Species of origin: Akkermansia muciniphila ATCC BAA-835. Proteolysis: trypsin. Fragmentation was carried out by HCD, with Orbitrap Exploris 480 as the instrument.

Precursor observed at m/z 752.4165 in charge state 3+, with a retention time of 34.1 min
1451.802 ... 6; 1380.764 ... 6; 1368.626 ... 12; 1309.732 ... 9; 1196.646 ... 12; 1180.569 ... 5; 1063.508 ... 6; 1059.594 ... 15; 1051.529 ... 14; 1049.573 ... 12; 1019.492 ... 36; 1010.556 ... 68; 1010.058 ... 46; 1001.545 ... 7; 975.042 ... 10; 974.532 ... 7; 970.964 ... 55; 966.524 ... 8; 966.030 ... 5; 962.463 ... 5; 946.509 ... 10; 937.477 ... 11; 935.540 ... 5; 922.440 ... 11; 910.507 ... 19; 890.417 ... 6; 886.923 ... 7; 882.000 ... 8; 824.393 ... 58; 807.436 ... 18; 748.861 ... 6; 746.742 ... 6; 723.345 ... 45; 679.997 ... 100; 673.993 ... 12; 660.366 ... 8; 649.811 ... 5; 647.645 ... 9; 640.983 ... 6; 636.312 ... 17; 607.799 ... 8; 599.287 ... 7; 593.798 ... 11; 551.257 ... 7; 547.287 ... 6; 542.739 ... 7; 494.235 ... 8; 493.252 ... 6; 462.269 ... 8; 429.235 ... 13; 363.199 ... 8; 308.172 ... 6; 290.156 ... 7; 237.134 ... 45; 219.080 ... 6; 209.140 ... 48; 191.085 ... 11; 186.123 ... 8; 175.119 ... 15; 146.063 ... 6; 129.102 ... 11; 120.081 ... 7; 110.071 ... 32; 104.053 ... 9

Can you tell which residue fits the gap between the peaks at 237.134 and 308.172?
The gap equals 71.038 and corresponds to alanine (A), which has a residue mass of 71.037.

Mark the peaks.
110.07 is H immonium; 120.08 is F immonium; 175.12 is y(1); 209.14 is a(2); 237.13 is b(2); 308.17 is b(3); 429.24 is b(9)-H2O(2+); 493.25 is b(5); 547.29 is y(4); 660.37 is y(5); 746.74 is p-NH3(3+); 807.44 is y(6); 882.00 is y(15)(2+); 910.51 is y(16)(2+); 935.54 is y(7); 946.51 is b(10); 966.03 is y(17)-NH3(2+); 966.52 is y(17)-NH3(2+) iso1; 974.53 is y(17)(2+); 975.04 is b(18)-NH3(2+); 1001.55 is y(18)-NH3(2+); 1010.06 is y(18)(2+); 1010.56 is y(18)(2+) iso1; 1049.57 is y(8); 1059.59 is b(11); 1196.65 is y(9); 1309.73 is y(10); 1380.76 is y(11); 1451.80 is y(12)

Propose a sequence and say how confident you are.
HVAQGPLTAALFNKFLKEDR, 99%

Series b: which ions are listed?
b2, b3, b5, b10 and b11.

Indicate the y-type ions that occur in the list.
y1, y4, y5, y6, y7, y8, y9, y10, y11, y12, y15, y16, y17 and y18.

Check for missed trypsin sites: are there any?
Number missed: 2, directly after K14 and K17.